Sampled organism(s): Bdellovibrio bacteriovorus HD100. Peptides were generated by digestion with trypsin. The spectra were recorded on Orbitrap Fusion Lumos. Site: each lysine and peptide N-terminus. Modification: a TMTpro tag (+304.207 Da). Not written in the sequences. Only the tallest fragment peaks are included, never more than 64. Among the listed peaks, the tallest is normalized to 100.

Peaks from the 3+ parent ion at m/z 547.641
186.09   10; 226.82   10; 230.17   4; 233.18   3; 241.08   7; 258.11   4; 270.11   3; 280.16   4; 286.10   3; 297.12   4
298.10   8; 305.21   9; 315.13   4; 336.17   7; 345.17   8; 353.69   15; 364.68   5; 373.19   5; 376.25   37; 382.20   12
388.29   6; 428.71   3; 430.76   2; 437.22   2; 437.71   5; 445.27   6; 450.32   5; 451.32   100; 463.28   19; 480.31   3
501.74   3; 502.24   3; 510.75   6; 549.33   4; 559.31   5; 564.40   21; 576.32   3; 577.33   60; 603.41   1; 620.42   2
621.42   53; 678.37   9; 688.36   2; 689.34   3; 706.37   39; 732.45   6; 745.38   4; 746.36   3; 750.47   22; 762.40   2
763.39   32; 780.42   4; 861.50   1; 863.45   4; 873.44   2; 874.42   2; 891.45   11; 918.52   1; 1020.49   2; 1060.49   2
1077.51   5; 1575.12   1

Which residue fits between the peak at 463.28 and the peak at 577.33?
Measured gap 114.05 versus residue mass 114.04: a match to asparagine (N).

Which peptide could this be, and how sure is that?
ASNEGQEGLK
Estimated confidence: high
Could also be: none close

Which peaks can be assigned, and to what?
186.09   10 internal-GQ; 226.82   10 ?; 230.17   4 ?; 233.18   3 ?; 241.08   7 ?; 258.11   4 internal-QE; 270.11   3 ?; 280.16   4 ?; 286.10   3 ?; 297.12   4 internal-EGQ-18
298.10   8 ?; 305.21   9 tag ion; 315.13   4 internal-EGQ; 336.17   7 ?; 345.17   8 ?; 353.69   15 ?; 364.68   5 ?; 373.19   5 ?; 376.25   37 b1; 382.20   12 ?
388.29   6 ?; 428.71   3 ?; 430.76   2 y5-18(2+); 437.22   2 ?; 437.71   5 ?; 445.27   6 b2-18; 450.32   5 ?; 451.32   100 y1; 463.28   19 b2; 480.31   3 ?
501.74   3 ?; 502.24   3 ?; 510.75   6 ?; 549.33   4 a3; 559.31   5 b3-18; 564.40   21 y2; 576.32   3 ?; 577.33   60 b3; 603.41   1 y3-18; 620.42   2 ?
621.42   53 y3; 678.37   9 a4; 688.36   2 b4-18; 689.34   3 b4-17; 706.37   39 b4; 732.45   6 y4-18; 745.38   4 b5-18; 746.36   3 b5-17; 750.47   22 y4; 762.40   2 ?
763.39   32 b5; 780.42   4 ?; 861.50   1 y5-17; 863.45   4 a6; 873.44   2 b6-18; 874.42   2 b6-17; 891.45   11 b6; 918.52   1 y6-17; 1020.49   2 b7; 1060.49   2 b8-17
1077.51   5 b8; 1575.12   1 ?

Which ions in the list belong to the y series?
y1, y2, y3 and y4.